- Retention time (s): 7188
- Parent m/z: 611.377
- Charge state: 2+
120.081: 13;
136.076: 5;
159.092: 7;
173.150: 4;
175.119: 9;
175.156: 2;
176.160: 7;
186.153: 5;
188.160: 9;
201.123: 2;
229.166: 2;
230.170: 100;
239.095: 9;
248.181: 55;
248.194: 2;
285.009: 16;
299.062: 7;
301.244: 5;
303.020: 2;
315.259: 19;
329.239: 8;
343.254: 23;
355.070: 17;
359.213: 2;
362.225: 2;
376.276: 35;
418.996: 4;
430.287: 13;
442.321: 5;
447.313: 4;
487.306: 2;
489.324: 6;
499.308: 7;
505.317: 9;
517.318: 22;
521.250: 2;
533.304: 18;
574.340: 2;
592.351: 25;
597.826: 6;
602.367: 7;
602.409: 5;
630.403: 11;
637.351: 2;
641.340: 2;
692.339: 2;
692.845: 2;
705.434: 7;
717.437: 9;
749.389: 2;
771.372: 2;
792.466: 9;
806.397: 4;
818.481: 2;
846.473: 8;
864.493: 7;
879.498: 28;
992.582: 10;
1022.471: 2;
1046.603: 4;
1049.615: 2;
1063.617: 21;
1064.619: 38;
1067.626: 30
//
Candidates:
1. [TMT6plex]-ISSLSEK[TMT6plex] 60%
2. [TMT6plex]-LSSISEK[TMT6plex] 35%
Measured neutral mass: 1220.739 Da
Marked peaks for the first candidate:
- 230.17: tag ion
- 315.26: a(1)
- 343.25: b(1)
- 376.28: y(1)
- 430.29: b(2)
- 487.31: y(2)-H2O
- 489.32: a(3)
- 499.31: b(3)-H2O
- 505.32: y(2)
- 517.32: b(3)
- 574.34: y(3)-H2O
- 592.35: y(3)
- 602.37: precursor-H2O^2
- 602.41: a(4)
- 630.40: b(4)
- 705.43: y(4)
- 717.44: b(5)
- 792.47: y(5)
- 818.48: a(6)
- 846.47: b(6)
- 879.50: y(6)

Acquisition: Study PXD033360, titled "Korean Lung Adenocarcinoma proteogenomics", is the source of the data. Taxon: Homo sapiens. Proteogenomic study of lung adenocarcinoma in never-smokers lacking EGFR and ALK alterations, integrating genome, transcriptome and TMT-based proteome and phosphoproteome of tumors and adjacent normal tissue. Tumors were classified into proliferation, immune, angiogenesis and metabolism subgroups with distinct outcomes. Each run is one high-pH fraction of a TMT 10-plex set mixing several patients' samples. Sample details: material: lung tissue; clinical group: never-smoker lung adenocarcinoma without EGFR or ALK alteration; extract: tryptic peptides, high-pH reversed-phase fraction, global proteome; fraction: 9. The protease here was trypsin. Recorded with HCD fragmentation (instrument: Q Exactive).